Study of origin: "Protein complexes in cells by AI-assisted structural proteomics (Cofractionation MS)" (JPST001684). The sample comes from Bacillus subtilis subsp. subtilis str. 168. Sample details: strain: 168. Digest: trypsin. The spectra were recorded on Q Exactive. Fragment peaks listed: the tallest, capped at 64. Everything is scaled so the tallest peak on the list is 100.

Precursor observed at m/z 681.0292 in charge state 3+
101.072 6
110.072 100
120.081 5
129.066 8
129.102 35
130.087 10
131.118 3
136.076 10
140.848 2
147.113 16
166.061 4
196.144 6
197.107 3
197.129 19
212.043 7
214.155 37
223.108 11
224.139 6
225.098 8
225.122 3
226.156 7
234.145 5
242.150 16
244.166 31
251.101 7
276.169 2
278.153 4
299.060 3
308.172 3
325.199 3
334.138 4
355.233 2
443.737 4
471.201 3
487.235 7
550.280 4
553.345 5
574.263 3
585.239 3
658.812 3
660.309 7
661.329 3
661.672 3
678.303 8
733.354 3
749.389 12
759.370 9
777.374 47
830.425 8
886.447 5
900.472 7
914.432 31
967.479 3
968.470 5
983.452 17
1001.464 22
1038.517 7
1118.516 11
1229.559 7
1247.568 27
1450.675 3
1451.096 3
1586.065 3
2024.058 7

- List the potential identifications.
  1. QILQNAVHVAHAVGNNMPK (confidence 99%)

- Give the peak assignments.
  m/z 110.07: immonium H
m/z 214.16: a2
m/z 129.10: y1-H2O
m/z 244.17: y2
m/z 242.15: b2
m/z 147.11: y1
m/z 130.09: y1-NH3
m/z 830.43: y8
m/z 660.31: y6
m/z 1038.52: y10
m/z 226.16: y2-H2O
m/z 900.47: y17++
m/z 101.07: a1
m/z 224.14: b2-H2O
m/z 308.17: internal AVH
m/z 967.48: y9
m/z 225.12: b2-NH3
m/z 355.23: b3

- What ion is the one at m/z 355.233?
  That peak, m/z 355.233, is b3: the first 3 residues (QIL), charge 1+.

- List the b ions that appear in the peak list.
  b2 and b3.

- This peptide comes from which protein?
  Probable phosphate butyryltransferase (yqiS, P54530), residues 151 to 169.

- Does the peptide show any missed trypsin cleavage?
  Zero.